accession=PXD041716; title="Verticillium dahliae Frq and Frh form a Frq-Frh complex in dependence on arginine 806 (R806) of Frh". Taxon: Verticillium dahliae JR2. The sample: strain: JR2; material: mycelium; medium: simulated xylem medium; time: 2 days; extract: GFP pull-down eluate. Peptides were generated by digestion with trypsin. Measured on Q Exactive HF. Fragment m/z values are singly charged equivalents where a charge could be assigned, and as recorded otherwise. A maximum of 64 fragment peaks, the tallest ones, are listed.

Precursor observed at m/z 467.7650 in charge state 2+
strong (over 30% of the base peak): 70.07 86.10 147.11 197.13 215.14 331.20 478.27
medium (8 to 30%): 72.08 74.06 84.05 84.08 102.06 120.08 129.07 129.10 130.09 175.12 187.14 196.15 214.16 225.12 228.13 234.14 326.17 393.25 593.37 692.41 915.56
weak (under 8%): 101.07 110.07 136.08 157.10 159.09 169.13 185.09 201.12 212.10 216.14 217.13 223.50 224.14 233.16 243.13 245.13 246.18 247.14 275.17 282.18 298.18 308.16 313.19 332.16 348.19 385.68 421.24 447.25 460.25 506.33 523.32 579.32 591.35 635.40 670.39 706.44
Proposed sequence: ELTLFPSK (very high, 99%)
Modifications: none; Molecular formula: C44H71N9O13; Theoretical neutral mass: 933.5171 Da; Intensity explained: 66%; Bond coverage: 6 of 7; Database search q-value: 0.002
Annotated peaks:
- P immonium, 70.07
- T immonium, 74.06
- E-H2O immonium, 84.05
- K-NH3 immonium, 84.08
- L/I immonium, 86.10
- a1, 102.06
- F immonium, 120.08
- y1-H2O, 129.10
- y1-NH3, 130.09
- y1, 147.11
- internal PS-CO, 157.10
- internal PS, 185.09
- a2, 215.14
- y2-H2O, 216.14
- internal FP-CO, 217.13
- b2-H2O, 225.12
- y2, 234.14
- b2, 243.13
- internal FP, 245.13
- y3-H2O, 313.19
- b3-H2O, 326.17
- y3, 331.20
- internal FPS, 332.16
- y4-H2O, 460.25
- y4, 478.27
- y5, 591.35